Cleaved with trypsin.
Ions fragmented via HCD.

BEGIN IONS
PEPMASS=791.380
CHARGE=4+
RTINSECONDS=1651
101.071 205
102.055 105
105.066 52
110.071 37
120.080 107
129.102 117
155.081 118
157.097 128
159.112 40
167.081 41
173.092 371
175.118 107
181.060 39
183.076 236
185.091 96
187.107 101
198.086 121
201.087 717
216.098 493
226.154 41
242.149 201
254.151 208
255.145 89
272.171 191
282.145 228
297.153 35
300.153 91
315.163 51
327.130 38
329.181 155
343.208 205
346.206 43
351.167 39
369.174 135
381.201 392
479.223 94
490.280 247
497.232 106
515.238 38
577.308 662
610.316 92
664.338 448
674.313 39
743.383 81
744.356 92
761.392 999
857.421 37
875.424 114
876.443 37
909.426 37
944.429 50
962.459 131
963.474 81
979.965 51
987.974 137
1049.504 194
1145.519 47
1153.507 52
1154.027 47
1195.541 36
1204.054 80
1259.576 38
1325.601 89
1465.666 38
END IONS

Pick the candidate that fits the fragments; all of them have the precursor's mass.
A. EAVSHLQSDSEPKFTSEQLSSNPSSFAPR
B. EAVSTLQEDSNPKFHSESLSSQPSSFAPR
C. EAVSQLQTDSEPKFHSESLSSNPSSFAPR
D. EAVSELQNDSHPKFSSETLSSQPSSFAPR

C

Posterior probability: 99%
Ions assigned:
  761.392 y(7)
  201.087 b(2)
  577.308 y(5)
  216.098 internal-SQ
  664.338 y(6)
  381.201 y(7)++
  173.092 a(2)
  490.280 y(4)
  183.076 b(2)-H2O
  282.145 b(3)-H2O
  101.071 immonium Q
  343.208 y(3)
  242.149 internal-QL
  1049.504 y(10)
  272.171 y(2)
  329.181 internal-SQL
  987.974 y(18)++
  369.174 b(4)-H2O
  962.459 y(9)
  157.097 internal-PS-CO
  198.086 internal-SQ-H2O
  875.424 y(8)
  120.080 immonium F
  175.118 y(1)
  497.232 b(5)-H2O
  102.055 a(1)
  187.107 internal-VS
  185.091 internal-PS
  744.356 y(7)-NH3
  610.316 b(6)-H2O
  300.153 b(3)
  255.145 y(2)-NH3
  743.383 y(7)-H2O
  1204.054 y(22)++
  315.163 internal-VSQ
  167.081 internal-PS-H2O
  226.154 internal-PK
  159.112 internal-VS-CO
  515.238 b(5)
  1259.576 y(23)-NH3++
  1465.666 y(14)
  110.071 immonium H
  857.421 b(8)
  1195.541 y(22)-NH3++
  297.153 internal-VSQ-H2O